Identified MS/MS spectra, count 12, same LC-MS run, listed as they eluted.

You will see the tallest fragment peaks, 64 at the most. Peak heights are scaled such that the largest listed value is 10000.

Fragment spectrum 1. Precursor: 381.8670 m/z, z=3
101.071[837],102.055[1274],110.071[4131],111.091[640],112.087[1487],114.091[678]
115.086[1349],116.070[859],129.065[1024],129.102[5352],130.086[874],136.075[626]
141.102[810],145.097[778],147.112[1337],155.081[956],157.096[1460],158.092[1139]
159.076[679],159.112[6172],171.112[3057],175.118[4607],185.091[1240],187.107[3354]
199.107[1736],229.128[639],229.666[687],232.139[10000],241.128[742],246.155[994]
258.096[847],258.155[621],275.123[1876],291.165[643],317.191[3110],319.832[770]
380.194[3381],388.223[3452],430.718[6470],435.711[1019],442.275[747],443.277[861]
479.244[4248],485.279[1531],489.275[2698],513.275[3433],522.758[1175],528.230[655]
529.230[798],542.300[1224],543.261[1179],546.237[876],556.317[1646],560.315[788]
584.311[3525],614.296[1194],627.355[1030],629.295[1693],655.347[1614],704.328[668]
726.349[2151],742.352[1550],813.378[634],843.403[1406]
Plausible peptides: {"VSPTGAAGRDGR": "very high"}
Ion assignments:
- 175.12: y(1)+
- 232.14: y(2)+
- 380.19: y(8)++
- 430.72: y(9)++
- 479.24: y(10)++
- 319.83: y(10)+++
- 522.76: y(11)++
- 187.11: b(2)+
- 158.09: y(1)-NH3+
- 543.26: y(5)-NH3+
- 614.30: y(6)-NH3+
- 742.35: y(8)-NH3+
- 843.40: y(9)-NH3+
- 159.11: a(2)+
- 101.07: internal GA-CO
- 129.07: internal GA
- 157.10: internal SP-CO
- 159.08: internal TG
- 171.11: internal PT-CO
- 185.09: internal SP
- 199.11: internal PT
- 112.09: imm R-NH3

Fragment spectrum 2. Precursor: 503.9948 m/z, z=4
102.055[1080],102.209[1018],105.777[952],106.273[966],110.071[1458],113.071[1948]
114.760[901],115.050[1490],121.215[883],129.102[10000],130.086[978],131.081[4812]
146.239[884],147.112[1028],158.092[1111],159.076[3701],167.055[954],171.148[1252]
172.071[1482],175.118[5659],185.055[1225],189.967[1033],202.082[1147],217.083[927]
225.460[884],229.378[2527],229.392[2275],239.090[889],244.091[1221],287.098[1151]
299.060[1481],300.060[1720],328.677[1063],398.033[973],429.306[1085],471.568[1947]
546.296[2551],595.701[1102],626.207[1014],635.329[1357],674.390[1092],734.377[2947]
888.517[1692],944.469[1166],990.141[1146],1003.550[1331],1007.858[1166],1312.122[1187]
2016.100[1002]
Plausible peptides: {"ASNGDTPTHEDLTKNKER": "high"}
Ion assignments:
- 175.12: y(1)+
- 546.30: y(4)+
- 674.39: y(5)+
- 888.52: y(7)+
- 1003.55: y(8)+
- 635.33: y(10)++
- 734.38: y(12)++
- 159.08: b(2)+
- 158.09: y(1)-NH3+
- 131.08: a(2)+
- 287.10: internal NGD
- 102.06: imm E
- 110.07: imm H

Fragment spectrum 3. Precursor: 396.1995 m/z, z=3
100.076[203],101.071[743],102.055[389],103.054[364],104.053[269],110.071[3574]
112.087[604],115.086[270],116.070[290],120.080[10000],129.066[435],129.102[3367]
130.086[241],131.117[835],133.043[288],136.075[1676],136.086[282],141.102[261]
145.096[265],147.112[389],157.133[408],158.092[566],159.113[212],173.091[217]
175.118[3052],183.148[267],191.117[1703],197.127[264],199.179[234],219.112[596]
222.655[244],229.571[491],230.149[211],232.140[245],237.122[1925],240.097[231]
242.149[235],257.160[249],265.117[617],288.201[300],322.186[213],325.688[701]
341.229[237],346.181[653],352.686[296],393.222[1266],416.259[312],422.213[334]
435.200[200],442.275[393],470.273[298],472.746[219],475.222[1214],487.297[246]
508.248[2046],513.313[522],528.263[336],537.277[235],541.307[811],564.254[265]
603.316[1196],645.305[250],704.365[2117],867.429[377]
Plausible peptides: {"FATYTKENGR": "very high"}
Ion assignments:
- 175.12: y(1)+
- 232.14: y(2)+
- 346.18: y(3)+
- 475.22: y(4)+
- 603.32: y(5)+
- 704.37: y(6)+
- 352.69: y(6)++
- 867.43: y(7)+
- 219.11: b(2)+
- 158.09: y(1)-NH3+
- 191.12: a(2)+
- 145.10: internal AT-CO
- 173.09: internal AT
- 230.15: internal TK
- 237.12: internal TY-CO
- 265.12: internal TY
- 102.06: imm E
- 112.09: imm R-NH3
- 120.08: imm F
- 136.08: imm Y

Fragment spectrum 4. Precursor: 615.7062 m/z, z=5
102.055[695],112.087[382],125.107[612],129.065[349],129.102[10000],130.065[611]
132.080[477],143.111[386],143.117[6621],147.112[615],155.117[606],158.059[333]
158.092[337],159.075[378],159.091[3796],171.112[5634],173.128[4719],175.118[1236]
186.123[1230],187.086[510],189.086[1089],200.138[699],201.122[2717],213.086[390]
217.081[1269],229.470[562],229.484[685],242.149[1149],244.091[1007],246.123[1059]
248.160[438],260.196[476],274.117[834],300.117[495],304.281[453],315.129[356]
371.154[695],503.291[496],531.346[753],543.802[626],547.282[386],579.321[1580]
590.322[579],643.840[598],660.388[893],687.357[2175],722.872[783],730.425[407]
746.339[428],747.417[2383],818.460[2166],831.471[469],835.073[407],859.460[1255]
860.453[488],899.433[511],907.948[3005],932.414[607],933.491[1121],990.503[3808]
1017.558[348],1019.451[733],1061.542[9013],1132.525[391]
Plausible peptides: {"LSWGKGSSGGSGAKPSDAASEAARPATSTLNR": "high"}
Ion assignments:
- 175.12: y(1)+
- 503.29: y(4)+
- 590.32: y(5)+
- 859.46: y(8)+
- 543.80: y(10)++
- 579.32: y(11)++
- 643.84: y(12)++
- 687.36: y(13)++
- 907.95: y(18)++
- 835.07: y(27)+++
- 201.12: b(2)+
- 1132.53: b(13)+
- 158.09: y(1)-NH3+
- 899.43: b(10)-H2O+
- 173.13: a(2)+
- 300.12: internal PSD
- 371.15: internal PSDA
- 102.06: imm E
- 112.09: imm R-NH3
- 159.09: imm W
- 860.45: y(8)+ M+1

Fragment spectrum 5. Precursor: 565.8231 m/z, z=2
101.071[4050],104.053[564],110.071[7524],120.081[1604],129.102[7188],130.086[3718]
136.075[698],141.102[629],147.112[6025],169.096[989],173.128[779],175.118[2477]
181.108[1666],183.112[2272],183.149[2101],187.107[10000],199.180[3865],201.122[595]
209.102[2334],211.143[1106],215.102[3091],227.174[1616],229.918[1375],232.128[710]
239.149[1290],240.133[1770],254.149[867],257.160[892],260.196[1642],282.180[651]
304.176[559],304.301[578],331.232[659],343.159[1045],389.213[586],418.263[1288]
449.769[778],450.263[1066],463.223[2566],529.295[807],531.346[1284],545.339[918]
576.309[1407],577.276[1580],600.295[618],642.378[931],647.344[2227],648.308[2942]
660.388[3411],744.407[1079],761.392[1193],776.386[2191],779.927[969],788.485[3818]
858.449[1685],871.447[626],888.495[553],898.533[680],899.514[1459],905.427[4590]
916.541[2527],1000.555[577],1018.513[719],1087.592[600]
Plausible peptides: {"DVQKELSALK": "very high"}
Ion assignments:
- 147.11: y(1)+
- 260.20: y(2)+
- 331.23: y(3)+
- 418.26: y(4)+
- 531.35: y(5)+
- 660.39: y(6)+
- 788.49: y(7)+
- 916.54: y(8)+
- 215.10: b(2)+
- 343.16: b(3)+
- 600.30: b(5)+
- 871.45: b(8)+
- 129.10: y(1)-H2O+
- 130.09: y(1)-NH3+
- 642.38: y(6)-H2O+
- 898.53: y(8)-H2O+
- 899.51: y(8)-NH3+
- 449.77: y(8)-H2O++
- 450.26: y(8)-NH3++
- 187.11: a(2)+
- 101.07: imm Q

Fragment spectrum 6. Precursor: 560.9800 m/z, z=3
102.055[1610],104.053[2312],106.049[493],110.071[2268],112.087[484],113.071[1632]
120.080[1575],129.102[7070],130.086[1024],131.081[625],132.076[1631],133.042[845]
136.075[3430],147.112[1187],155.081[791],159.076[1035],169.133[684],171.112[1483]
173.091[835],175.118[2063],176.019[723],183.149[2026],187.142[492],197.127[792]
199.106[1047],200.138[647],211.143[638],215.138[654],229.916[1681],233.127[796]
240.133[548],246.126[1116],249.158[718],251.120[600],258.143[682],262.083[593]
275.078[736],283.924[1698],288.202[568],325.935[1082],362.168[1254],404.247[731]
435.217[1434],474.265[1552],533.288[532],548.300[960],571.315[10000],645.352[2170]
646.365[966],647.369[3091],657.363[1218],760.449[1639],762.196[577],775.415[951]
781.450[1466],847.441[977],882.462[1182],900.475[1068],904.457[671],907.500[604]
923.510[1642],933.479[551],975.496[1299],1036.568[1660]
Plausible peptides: {"ASSTAKVPASPLPGLER": "high"}
Ion assignments:
- 175.12: y(1)+
- 474.27: y(4)+
- 571.32: y(5)+
- 781.45: y(7)+
- 1036.57: y(10)+
- 159.08: b(2)+
- 645.35: b(7)+
- 900.48: b(10)+
- 882.46: b(10)-H2O+
- 131.08: a(2)+
- 102.06: imm E
- 112.09: imm R-NH3
- 646.37: b(7)+ M+1
Looks chimeric with: TPYIVLSGSGK (2+, m/z 561.31): y(1)+ 147.11, b(2)+ 199.11, b(3)+ 362.17, y(5)+ 435.22, y(6)+ 548.30, y(7)+ 647.37, y(8)+ 760.45, y(9)+ 923.51, b(10)+ 975.50

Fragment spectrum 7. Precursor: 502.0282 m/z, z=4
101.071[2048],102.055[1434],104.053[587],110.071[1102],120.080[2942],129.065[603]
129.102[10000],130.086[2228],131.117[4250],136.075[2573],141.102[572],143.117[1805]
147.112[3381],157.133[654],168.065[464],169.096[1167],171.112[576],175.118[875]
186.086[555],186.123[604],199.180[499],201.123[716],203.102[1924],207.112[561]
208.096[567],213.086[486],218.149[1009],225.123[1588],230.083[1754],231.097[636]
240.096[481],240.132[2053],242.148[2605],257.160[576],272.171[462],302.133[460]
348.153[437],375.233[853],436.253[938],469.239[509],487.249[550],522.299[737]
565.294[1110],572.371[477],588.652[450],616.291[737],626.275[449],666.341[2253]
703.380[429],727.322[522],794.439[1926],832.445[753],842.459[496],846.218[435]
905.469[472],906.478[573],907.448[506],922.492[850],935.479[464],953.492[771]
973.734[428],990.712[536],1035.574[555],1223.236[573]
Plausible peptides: {"LQTEKQELLQKTEAFAK": "very high"}
Ion assignments:
- 147.11: y(1)+
- 218.15: y(2)+
- 436.25: y(4)+
- 565.29: y(5)+
- 666.34: y(6)+
- 794.44: y(7)+
- 922.49: y(8)+
- 1035.57: y(9)+
- 703.38: y(12)++
- 588.65: y(15)+++
- 242.15: b(2)+
- 129.10: y(1)-H2O+
- 130.09: y(1)-NH3+
- 201.12: y(2)-NH3+
- 905.47: y(8)-NH3+
- 225.12: b(2)-NH3+
- 953.49: b(8)-NH3+
- 302.13: internal TEA
- 348.15: internal EAF
- 487.25: internal QTEK
- 101.07: imm Q
- 102.06: imm E
- 120.08: imm F

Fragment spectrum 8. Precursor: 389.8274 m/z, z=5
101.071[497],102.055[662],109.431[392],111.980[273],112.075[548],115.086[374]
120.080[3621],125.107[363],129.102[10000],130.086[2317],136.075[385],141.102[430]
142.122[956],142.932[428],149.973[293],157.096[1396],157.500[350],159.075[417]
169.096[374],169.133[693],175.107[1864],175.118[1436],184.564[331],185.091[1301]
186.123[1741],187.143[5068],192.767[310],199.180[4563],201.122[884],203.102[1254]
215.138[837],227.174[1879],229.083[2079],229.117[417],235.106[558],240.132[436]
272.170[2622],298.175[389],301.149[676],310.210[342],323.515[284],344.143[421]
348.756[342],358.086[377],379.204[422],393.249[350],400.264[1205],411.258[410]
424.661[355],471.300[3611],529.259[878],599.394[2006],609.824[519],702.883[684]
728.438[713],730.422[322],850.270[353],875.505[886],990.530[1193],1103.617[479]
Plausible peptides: {"LLTTIGKDLDFEKAKPR": "very high"}
Ion assignments:
- 175.12: y(1)+
- 272.17: y(2)+
- 400.26: y(3)+
- 471.30: y(4)+
- 728.44: y(6)+
- 875.51: y(7)+
- 990.53: y(8)+
- 1103.62: y(9)+
- 609.82: y(10)++
- 227.17: b(2)+
- 310.21: b(3)-H2O+
- 411.26: b(4)-H2O+
- 199.18: a(2)+
- 301.15: internal GKD
- 344.14: internal DLD
- 102.06: imm E
- 120.08: imm F

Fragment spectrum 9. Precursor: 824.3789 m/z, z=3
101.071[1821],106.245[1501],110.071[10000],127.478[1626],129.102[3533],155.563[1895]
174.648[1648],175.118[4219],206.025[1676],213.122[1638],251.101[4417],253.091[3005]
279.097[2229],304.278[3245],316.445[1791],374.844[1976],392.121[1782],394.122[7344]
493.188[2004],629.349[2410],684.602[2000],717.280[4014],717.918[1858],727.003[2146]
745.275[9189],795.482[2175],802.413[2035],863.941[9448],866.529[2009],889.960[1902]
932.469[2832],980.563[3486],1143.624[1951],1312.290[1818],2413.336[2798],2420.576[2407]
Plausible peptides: {"DYDVDHPGEADSVLRGGSQVQAR": "high"}
Ion assignments:
- 175.12: y(1)+
- 802.41: y(8)+
- 629.35: y(12)++
- 863.94: y(17)++
- 932.47: y(18)++
- 279.10: b(2)+
- 394.12: b(3)+
- 493.19: b(4)+
- 745.28: b(6)+
- 251.10: a(2)+
- 717.28: a(6)+
- 253.09: internal DH
- 101.07: imm Q
- 110.07: imm H

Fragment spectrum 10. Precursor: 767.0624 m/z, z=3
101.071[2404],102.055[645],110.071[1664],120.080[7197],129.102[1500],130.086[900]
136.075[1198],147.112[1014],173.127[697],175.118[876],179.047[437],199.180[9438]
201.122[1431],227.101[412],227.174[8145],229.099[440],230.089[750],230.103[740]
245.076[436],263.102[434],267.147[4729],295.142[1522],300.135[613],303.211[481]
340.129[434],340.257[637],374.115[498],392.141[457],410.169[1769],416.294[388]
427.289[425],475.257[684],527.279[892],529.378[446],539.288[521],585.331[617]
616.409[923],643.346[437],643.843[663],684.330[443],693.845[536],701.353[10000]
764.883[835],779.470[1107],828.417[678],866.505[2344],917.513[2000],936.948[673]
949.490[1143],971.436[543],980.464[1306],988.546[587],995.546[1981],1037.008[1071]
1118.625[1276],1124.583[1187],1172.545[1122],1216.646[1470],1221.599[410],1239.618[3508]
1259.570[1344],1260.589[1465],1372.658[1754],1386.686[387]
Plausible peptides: {"LLLSGTADGADLRTVDPETQAR": "high"}
Ion assignments:
- 175.12: y(1)+
- 475.26: y(4)+
- 701.35: y(6)+
- 643.35: y(11)++
- 764.88: y(14)++
- 936.95: y(18)++
- 980.46: y(19)++
- 1037.01: y(20)++
- 227.17: b(2)+
- 340.26: b(3)+
- 427.29: b(4)+
- 684.33: y(6)-NH3+
- 199.18: a(2)+
- 101.07: imm Q
- 102.06: imm E
- 643.84: y(11)++ M+1

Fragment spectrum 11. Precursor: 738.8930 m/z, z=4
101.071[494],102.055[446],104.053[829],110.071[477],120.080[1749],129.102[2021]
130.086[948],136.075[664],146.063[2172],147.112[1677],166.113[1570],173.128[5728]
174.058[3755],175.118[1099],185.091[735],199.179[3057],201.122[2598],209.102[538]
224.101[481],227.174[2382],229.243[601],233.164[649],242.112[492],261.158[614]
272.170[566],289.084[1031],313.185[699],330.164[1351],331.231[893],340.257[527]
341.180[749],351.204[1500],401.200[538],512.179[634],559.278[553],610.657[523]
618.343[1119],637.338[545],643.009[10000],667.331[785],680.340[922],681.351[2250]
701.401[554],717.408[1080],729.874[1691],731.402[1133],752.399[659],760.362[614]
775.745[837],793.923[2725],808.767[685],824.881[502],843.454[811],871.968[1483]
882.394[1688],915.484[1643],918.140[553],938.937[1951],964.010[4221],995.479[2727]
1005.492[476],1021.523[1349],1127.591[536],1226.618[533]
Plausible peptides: {"SLEAQVAHADQQLRDLGKFQVATDALK": "high"}
Ion assignments:
- 147.11: y(1)+
- 331.23: y(3)+
- 618.34: y(6)+
- 717.41: y(7)+
- 1127.59: y(20)++
- 775.75: y(21)+++
- 808.77: y(22)+++
- 918.14: y(25)+++
- 201.12: b(2)+
- 330.16: b(3)+
- 401.20: b(4)+
- 129.10: y(1)-H2O+
- 130.09: y(1)-NH3+
- 681.35: b(7)-H2O+
- 173.13: a(2)+
- 101.07: imm Q
- 102.06: imm E
- 110.07: imm H
- 120.08: imm F

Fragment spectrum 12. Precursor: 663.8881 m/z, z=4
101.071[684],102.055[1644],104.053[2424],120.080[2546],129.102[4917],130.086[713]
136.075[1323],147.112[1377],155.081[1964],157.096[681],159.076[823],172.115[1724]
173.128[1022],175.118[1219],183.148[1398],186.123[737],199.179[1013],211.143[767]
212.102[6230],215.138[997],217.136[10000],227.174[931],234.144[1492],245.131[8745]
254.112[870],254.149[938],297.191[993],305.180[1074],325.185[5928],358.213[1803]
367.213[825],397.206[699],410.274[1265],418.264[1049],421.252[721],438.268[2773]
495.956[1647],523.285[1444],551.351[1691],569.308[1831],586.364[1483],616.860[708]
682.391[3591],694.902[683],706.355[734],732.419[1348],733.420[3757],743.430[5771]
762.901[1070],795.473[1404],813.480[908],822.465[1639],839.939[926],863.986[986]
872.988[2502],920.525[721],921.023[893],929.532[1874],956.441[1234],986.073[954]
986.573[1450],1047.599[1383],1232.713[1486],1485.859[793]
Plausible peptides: {"MLLPNILLTGTPGVGKTTLGKELASK": "very high"}
Ion assignments:
- 147.11: y(1)+
- 234.14: y(2)+
- 305.18: y(3)+
- 418.26: y(4)+
- 732.42: y(7)+
- 1047.60: y(10)+
- 1232.71: y(12)+
- 616.86: y(12)++
- 694.90: y(14)++
- 1485.86: y(15)+
- 743.43: y(15)++
- 495.96: y(15)+++
- 822.47: y(17)++
- 872.99: y(18)++
- 929.53: y(19)++
- 986.07: y(20)++
- 733.42: y(22)+++
- 245.13: b(2)+
- 358.21: b(3)+
- 569.31: b(5)+
- 682.39: b(6)+
- 795.47: b(7)+
- 129.10: y(1)-H2O+
- 130.09: y(1)-NH3+
- 863.99: y(18)-H2O++
- 920.53: y(19)-H2O++
- 921.02: y(19)-NH3++
- 217.14: a(2)+
- 155.08: internal PG
- 157.10: internal GV
- 159.08: internal TG
- 183.15: internal LP-CO
- 186.12: internal GK
- 199.18: internal LL-CO
- 211.14: internal LP
- 212.10: internal PN
- 215.14: internal LT
- 227.17: internal LL
- 254.15: internal PGV
- 325.19: internal LPN
- 438.27: internal LLPN
- 551.35: internal PNILL
- 102.06: imm E
- 104.05: imm M
- 986.57: y(20)++ M+1

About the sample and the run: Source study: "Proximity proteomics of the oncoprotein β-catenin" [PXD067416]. Sample origin: Homo sapiens. Sample details: strain: HEK293T; material: cells, streptavidin pull-down of biotinylated proteins; treatment: biotin; dose: 500 µM biotin; time: 3 h biotin labelling; medium: DMEM with 10% fetal bovine serum. Peptides were generated by digestion with trypsin. For these measurements the instrument was LTQ Orbitrap Velos and fragmentation was done by HCD.